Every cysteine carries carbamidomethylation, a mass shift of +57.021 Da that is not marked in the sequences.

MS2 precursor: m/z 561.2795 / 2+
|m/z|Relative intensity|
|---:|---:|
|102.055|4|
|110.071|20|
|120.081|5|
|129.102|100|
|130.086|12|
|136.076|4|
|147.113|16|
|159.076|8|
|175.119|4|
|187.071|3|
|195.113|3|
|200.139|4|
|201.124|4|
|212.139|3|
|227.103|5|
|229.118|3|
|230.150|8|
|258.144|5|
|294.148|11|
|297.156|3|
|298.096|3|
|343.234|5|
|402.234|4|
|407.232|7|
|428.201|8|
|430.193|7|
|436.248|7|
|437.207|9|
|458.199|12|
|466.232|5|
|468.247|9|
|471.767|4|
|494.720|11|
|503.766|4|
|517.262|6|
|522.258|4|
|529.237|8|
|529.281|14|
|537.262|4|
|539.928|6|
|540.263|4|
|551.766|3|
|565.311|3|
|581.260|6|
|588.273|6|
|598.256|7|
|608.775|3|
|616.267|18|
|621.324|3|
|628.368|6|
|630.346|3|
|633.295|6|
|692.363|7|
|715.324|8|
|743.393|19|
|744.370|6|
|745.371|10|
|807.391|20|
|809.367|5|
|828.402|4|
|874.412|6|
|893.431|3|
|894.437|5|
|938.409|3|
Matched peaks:
y1: 147.113
y2: 294.148
y3: 407.232
y4: 522.258
y5: 621.324
y6: 692.363
y7: 807.391
y8++: 468.247
y9++: 503.766
b2: 187.071
b4: 430.193
b7: 715.324
b8: 828.402
y1-H2O: 129.102
y1-NH3: 130.086
y2-CH4SO: 230.150
y3-CH4SO: 343.234
y6-CH4SO: 628.368
y7-CH4SO: 743.393
y8-CH4SO++: 436.248
y9-CH4SO++: 471.767
b3-H2O: 297.156
a2: 159.076
prec-CH4SO++: 529.281
Best candidate: DAKDAVDLM(+15.99)K
Estimated probability: 0.99
Precursor error: +0.9 ppm | Bond coverage: 9 of 9 | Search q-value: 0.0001 | Protein: Serine hydrolase BPHL (BPHL, Q86WA6) | Location: 117-126 | Organism: Homo sapiens | Observed mass: 1120.544 Da

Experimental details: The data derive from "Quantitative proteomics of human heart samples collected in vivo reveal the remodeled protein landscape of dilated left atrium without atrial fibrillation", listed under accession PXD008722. Biological source: Homo sapiens. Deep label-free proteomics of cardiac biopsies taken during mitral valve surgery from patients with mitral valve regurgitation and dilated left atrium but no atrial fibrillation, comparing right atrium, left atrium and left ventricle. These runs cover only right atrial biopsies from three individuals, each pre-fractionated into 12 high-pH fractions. Recorded for this sample: material: right atrium biopsy; clinical group: mitral valve regurgitation; fraction: 6. Digest: trypsin. Instrument used: Q Exactive. Fragmentation used: HCD.